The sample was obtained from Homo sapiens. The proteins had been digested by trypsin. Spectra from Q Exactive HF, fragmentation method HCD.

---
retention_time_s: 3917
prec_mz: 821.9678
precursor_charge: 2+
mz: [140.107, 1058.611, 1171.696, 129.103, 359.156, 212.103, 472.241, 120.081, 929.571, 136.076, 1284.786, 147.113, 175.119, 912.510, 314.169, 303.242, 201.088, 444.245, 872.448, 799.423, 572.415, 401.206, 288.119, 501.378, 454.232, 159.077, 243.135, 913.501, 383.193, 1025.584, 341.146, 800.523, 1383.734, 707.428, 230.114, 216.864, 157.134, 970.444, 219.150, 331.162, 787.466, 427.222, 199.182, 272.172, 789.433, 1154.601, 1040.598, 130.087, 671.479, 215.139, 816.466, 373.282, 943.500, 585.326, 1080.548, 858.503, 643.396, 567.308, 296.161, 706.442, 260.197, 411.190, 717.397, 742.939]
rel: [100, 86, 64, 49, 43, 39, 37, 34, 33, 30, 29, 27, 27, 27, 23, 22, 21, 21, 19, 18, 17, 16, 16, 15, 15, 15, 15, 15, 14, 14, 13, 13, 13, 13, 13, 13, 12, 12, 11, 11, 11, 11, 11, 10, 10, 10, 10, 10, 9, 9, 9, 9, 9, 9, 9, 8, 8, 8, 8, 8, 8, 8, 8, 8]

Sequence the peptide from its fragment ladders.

The precursor ion (m/z 821.9678, charge 2+) has a neutral mass of 1641.921 Da.

y ladder (C-terminus first), start = water + proton (19.018):
y1 147.113: +128.095 = K
y2 260.197: +113.084 = L/I
y3 373.282: +113.085 = L/I
y4 501.378: +128.096 = K
y5 572.415: +71.037 = A
y6 671.479: +99.064 = V
y7 800.523: +129.044 = E
y8 929.571: +129.048 = E
y9 1058.611: +129.040 = E
y10 1171.696: +113.085 = L/I
y11 1284.786: +113.090 = L/I
Going from the last y ion to the whole peptide (MH+): 358.14 = a gap of unknown composition

The b ions, taken from the N-terminus, build up from a proton (1.007):
b2 159.077: +158.070 = a mass that would fit A + S, or G + T
b3 230.114: +71.037 = A
b4 359.156: +129.042 = E
b5 472.241: +113.085 = L/I
b6 585.326: +113.085 = L/I
b? 1383.734: +798.408 = a gap of unknown composition
Subtracting water and the last b ion from MH+: 241.18 = a mass that would fit K + L/I

Sequence with mass gaps: <gap 158.070>AELLEEEVAKLLK. I and L are not distinguished.

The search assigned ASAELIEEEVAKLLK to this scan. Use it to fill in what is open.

AS weighs 158.069, for the gap of 158.070.
Total: 1641.919 Da calculated, 1641.921 Da from the precursor.

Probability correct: 0.99
Fragment matches: y1-H2O+ at 129.103; y1-NH3+ at 130.087; y1+ at 147.113; b2+ at 159.077; AE internal at 201.088; b3-H2O+ at 212.103; EL-CO internal at 215.139; b3+ at 230.114; EL internal at 243.135; y2+ at 260.197; SAE internal at 288.119; AEL-H2O internal at 296.161; AEL internal at 314.169; a4+ at 331.162; b4-H2O+ at 341.146; b4+ at 359.156; y3+ at 373.282; SAEL internal at 401.206; a5+ at 444.245; b5-H2O+ at 454.232; b5+ at 472.241; y4+ at 501.378; b6-H2O+ at 567.308; y5+ at 572.415; b6+ at 585.326; y6+ at 671.479; y13++ at 742.939; y7+ at 800.523; y8+ at 929.571; y9-H2O+ at 1040.598; y9+ at 1058.611; y10+ at 1171.696; y11+ at 1284.786; b13+ at 1383.734